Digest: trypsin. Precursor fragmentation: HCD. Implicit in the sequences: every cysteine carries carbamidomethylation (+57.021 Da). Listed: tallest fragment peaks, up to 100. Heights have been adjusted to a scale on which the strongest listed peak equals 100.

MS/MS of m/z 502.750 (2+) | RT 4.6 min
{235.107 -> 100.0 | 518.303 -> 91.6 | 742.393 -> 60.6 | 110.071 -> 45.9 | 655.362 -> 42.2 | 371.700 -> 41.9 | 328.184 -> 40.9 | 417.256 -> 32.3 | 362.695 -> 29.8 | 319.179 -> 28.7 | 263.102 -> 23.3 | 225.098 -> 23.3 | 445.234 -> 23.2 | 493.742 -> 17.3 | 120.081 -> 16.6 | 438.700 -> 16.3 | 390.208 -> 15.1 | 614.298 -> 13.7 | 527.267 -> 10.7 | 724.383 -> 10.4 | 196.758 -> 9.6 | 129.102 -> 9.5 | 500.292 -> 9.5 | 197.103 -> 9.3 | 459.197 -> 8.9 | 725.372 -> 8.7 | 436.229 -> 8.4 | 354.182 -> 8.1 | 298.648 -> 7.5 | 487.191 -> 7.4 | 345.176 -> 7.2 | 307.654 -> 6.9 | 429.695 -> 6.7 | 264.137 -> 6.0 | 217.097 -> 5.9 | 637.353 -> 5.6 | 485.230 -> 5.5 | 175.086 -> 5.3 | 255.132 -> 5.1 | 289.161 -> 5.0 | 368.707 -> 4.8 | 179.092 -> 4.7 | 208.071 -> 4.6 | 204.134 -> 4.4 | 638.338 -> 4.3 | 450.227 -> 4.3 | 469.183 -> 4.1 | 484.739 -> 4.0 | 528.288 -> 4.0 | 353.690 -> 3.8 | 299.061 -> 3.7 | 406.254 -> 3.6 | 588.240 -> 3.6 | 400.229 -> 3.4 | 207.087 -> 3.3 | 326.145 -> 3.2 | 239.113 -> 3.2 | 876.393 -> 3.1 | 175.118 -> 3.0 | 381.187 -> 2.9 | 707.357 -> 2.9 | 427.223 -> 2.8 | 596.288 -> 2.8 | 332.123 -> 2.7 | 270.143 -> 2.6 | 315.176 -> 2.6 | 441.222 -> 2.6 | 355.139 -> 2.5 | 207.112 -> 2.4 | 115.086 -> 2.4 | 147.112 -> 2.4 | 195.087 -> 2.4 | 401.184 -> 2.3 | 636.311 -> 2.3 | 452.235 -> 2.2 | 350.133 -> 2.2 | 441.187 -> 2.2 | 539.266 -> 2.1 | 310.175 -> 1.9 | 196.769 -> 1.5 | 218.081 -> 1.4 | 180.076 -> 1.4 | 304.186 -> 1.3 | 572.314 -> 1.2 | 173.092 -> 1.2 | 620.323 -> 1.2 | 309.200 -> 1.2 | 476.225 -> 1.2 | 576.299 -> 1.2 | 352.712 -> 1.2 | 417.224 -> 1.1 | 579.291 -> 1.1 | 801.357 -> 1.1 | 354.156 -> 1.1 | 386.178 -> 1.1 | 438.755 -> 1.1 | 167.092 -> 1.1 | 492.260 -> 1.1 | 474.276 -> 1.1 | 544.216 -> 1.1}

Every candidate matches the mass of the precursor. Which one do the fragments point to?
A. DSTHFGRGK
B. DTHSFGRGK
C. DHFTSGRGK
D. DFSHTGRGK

Answer: D
Count the b and y ions that match: 8 for A, 8 for B, 8 for C and 16 for D.

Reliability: high, 99%
Labelled peaks: {"147.112": "y1+", "204.134": "y2+", "417.256": "y4+", "518.303": "y5+", "655.362": "y6+", "328.184": "y6++", "742.393": "y7+", "371.700": "y7++", "445.234": "y8++", "263.102": "b2+", "350.133": "b3+", "487.191": "b4+", "588.240": "b5+", "801.357": "b7+", "401.184": "b7++", "429.695": "b8++", "129.102": "y1-H2O+", "400.229": "y4-NH3+", "500.292": "y5-H2O+", "637.353": "y6-H2O+", "638.338": "y6-NH3+", "319.179": "y6-H2O++", "724.383": "y7-H2O+", "725.372": "y7-NH3+", "362.695": "y7-H2O++", "436.229": "y8-H2O++", "332.123": "b3-H2O+", "469.183": "b4-H2O+", "235.107": "a2+", "459.197": "a4+", "493.742": "parent-H2O++", "197.103": "int(SH-CO)", "207.087": "int(SH-H2O)", "225.098": "int(SH)", "239.113": "int(HT)", "315.176": "int(TGR)", "326.145": "int(SHT)", "452.235": "int(HTGR)", "110.071": "imm. H", "120.081": "imm. F"}